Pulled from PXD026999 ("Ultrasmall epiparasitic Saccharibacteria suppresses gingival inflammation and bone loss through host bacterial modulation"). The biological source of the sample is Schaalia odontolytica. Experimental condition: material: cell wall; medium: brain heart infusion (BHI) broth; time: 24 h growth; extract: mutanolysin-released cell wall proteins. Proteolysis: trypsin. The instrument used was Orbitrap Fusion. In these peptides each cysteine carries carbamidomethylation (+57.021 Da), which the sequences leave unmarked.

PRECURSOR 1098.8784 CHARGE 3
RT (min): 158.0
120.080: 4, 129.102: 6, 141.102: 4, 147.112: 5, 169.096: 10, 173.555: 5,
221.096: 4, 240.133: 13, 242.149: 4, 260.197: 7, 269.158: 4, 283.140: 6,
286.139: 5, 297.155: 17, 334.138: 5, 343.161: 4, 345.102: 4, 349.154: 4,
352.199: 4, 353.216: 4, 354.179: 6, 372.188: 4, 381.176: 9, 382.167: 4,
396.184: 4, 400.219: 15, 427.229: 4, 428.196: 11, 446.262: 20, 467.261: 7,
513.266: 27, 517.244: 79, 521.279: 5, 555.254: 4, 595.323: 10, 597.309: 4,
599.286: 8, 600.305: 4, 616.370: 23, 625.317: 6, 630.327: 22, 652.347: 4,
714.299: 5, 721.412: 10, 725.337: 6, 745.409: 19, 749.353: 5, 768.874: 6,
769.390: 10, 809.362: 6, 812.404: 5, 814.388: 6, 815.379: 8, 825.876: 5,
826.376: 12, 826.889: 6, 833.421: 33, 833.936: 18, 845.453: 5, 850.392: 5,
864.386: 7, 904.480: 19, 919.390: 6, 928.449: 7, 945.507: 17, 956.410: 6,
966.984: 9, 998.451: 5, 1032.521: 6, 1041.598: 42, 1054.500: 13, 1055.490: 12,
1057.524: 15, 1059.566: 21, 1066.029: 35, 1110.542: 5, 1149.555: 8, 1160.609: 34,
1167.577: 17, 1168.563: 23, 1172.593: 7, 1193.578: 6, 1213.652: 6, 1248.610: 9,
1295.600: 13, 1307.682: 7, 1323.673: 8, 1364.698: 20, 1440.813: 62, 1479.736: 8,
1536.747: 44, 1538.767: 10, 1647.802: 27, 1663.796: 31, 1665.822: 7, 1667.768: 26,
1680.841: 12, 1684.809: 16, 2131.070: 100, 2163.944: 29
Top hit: FDASTINTISNPGAGALQGN(+0.98)GFTNTVEGLGEIK (prob. 98%)
Modifications: deamidation on N20 | Monoisotopic mass: 3293.6052 Da | Source protein: Gram-positive cocci surface proteins LPxTG domain-containing protein (APY09_05295, A0A0V8RS71) | Stretches of unproven order: F1-A3, S4-N7, I9-N11, P12-Q18, T25-V26, G28-L29, G30-E31
Annotated peaks: 147.112 y1, 260.197 y2, 446.262 y4, 616.370 y6, 745.409 y7, 945.507 y9, 1059.566 y10, 1160.609 y11, 1307.682 y12, 1364.698 y13, 1479.736 y14, 1536.747 y15, 768.874 y15++, 2131.070 y22, 1066.029 y22++, 334.138 b3, 749.353 b7, 850.392 b8, 129.102 y1-H2O, 521.279 y10-H2O++, 1647.802 y16-NH3, 1057.524 y22-NH3++, 242.149 internal-GAL, 283.140 internal-PGAG, 286.139 internal-VEG, 354.179 internal-PGAGA, 467.261 internal-PGAGAL, 120.080 immonium F